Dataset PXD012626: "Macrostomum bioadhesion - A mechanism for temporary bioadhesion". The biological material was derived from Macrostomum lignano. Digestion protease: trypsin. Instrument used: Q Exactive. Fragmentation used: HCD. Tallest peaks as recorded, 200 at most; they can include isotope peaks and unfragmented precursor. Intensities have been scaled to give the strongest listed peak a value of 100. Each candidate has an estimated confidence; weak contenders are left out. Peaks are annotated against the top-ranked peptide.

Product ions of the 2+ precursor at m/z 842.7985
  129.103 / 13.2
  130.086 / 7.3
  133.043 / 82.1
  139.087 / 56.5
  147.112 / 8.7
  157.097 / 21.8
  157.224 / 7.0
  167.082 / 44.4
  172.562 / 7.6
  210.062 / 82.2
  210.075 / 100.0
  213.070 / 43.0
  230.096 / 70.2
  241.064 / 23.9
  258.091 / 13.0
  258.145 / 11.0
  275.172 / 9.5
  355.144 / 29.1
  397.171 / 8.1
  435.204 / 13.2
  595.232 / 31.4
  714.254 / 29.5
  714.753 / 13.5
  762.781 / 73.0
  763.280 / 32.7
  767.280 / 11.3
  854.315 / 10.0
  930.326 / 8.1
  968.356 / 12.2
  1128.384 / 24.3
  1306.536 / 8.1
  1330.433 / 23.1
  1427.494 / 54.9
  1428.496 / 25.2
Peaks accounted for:
mz,ion
147.11,y1 +K
275.17,y2 +Q
435.20,y3 +C[+57.0215]
595.23,y4 +C[+57.0215]
767.28,y6 +GD
854.32,y7 +S
968.36,y8 +N
1128.38,y9 +C[+57.0215]
1330.43,y11 +SD
1427.49,y12 +P
714.25,y12 2+
762.78,y13 2+ +P
258.09,b2 +C[+57.0215]P
355.14,b3 +P
129.10,y1-H2O
130.09,y1-NH3
258.15,y2-NH3
133.04,a1
230.10,a2
397.17,internal PPSD
714.75,y12 2+ M+1
763.28,y13 2+ M+1
1428.50,y12 M+1
ID: C[+57.0215]PPSDC[+57.0215]NSGDC[+57.0215]C[+57.0215]QK (confidence 99%)
Modifications: carbamidomethylation on C1, carbamidomethylation on C6, carbamidomethylation on C11 and carbamidomethylation on C12; Precursor mass error: +4.7 ppm; Explained intensity: 60%; Cleavages seen: 11 of 13; Observed mass: 1683.582 Da